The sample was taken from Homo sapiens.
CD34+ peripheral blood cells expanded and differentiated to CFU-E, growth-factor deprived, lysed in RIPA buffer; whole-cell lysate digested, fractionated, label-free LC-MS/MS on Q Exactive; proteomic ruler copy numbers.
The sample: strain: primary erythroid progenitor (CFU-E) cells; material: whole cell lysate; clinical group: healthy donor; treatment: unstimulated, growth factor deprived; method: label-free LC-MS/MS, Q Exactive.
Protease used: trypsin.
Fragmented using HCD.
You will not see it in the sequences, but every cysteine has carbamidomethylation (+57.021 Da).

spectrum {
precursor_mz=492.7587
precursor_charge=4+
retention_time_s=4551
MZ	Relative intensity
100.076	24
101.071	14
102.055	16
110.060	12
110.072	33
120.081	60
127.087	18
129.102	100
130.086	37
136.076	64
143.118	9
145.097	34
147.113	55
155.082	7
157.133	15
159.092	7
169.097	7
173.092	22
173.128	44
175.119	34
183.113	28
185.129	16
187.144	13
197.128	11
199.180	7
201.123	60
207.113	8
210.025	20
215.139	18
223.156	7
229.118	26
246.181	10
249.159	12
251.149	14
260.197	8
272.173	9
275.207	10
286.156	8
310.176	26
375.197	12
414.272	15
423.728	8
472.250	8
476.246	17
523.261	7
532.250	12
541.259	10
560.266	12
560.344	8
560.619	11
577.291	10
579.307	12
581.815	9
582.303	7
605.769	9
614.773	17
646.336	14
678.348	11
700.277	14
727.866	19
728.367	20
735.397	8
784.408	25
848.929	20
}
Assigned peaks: 129.102 is y1-H2O, 136.076 is imm. Y, 147.113 is y1, 130.086 is y1-NH3, 145.097 is a2, 784.408 is y13++, 173.092 is b2, 848.929 is y14++, 728.367 is y12++ iso1, 727.866 is y12++, 102.055 is imm. E, 414.272 is y4, 646.336 is y11++, 246.181 is y2, 581.815 is y10++, 155.082 is b2-H2O
Proposed sequence: ATVELYEDRKEGYPAVK, probability 99%
Mods: none; Formula: C88H138N22O29; Precursor error: +2.9 ppm; Intensity explained: 38%; Source protein: [Pyruvate dehydrogenase (acetyl-transferring)] kinase isozyme 3, mitochondrial (PDK3, Q15120); Taxon: Homo sapiens; Measured neutral mass: 1967.006 Da; Order taken from the database: A1-T2, D8-Y13, P14-A15